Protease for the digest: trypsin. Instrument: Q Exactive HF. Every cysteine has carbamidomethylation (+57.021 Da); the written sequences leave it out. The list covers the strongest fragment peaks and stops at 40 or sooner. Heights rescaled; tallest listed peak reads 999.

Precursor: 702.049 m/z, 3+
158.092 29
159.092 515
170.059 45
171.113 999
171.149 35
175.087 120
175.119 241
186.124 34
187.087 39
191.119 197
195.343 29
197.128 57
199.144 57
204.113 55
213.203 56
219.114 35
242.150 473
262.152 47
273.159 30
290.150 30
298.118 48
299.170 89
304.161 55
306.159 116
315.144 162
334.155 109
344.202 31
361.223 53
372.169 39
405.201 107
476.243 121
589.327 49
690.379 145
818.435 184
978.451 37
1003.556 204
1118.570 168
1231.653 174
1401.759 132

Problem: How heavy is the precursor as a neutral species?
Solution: Subtract 1.00728 from the m/z and multiply the result by 3: 2103.125 Da.

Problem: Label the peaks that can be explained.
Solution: 175.119 y1, 304.161 y2, 405.201 y3, 476.243 y4, 589.327 y5, 690.379 y6, 818.435 y7, 1003.556 y9, 1118.570 y10, 1231.653 y11, 1401.759 y13, 171.113 b2, 242.150 b3, 158.092 y1-NH3, 186.124 int(GK), 191.119 int(AF-CO), 219.114 int(AF), 290.150 int(AAF), 299.170 int(QGL), 306.159 int(FW-CO), 315.144 int(WQ), 334.155 int(FW), 372.169 int(WQG), 159.092 imm W

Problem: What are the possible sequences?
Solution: {"VAAFWQGLLDGKQTLATER": "90%"}

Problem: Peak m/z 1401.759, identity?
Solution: The peak at m/z 1401.759 belongs to y13, i.e. the last 13 residues (GLLDGKQTLATER), charge 1+.

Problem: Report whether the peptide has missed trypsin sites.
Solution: 1, on the C-terminal side of K12.

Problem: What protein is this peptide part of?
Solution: Extracellular solute-binding protein (PWF71_02390, A0AAJ5VC53, Microbacterium maritypicum), residues 238 to 256; it is shared, with other genes numbering 1.

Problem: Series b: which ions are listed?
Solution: b2 and b3.